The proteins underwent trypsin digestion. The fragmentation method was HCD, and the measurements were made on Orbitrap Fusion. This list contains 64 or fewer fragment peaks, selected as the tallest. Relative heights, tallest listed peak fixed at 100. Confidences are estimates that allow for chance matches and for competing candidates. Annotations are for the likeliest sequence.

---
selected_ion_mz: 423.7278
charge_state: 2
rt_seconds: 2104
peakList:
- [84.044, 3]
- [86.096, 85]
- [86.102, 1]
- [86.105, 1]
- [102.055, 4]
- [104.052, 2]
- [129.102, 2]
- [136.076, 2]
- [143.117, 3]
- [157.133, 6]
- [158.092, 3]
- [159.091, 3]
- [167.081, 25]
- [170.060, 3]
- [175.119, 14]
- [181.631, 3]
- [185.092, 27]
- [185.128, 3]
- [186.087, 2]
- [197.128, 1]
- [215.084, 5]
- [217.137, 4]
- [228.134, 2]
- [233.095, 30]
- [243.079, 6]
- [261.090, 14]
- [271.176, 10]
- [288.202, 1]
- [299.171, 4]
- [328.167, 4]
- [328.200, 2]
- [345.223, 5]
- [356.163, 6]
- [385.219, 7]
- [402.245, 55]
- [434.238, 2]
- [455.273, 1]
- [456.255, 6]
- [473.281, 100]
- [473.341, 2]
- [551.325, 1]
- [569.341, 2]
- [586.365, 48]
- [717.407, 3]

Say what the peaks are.
immonium E-H2O: 84.044
immonium L/I: 86.096
a1+: 102.055
immonium M: 104.052
internal IA-CO: 157.133
y1-NH3+: 158.092
y1+: 175.119
internal IA: 185.128
internal AGG: 186.087
internal GGI: 228.134
a2+: 233.095
b2-H2O+: 243.079
b2+: 261.090
y2-NH3+: 271.176
y2+: 288.202
internal IAGG: 299.171
y3-NH3+: 328.200
y3+: 345.223
b3-H2O+: 356.163
y4-NH3+: 385.219
y4+: 402.245
y5-NH3+: 456.255
y5+: 473.281
y6-NH3+: 569.341
y6+: 586.365
y7+: 717.407

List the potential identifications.
EMIAGGIR, very strong

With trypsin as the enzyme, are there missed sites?
None present.

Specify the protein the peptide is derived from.
Serine carboxypeptidase-like 25 (SCPL25, Q8L9Y0), residues 379 to 386 (shared; other genes: 1).

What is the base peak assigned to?
The ion y5+ accounts for m/z 473.281: the last 5 residues (AGGIR), charge 1+.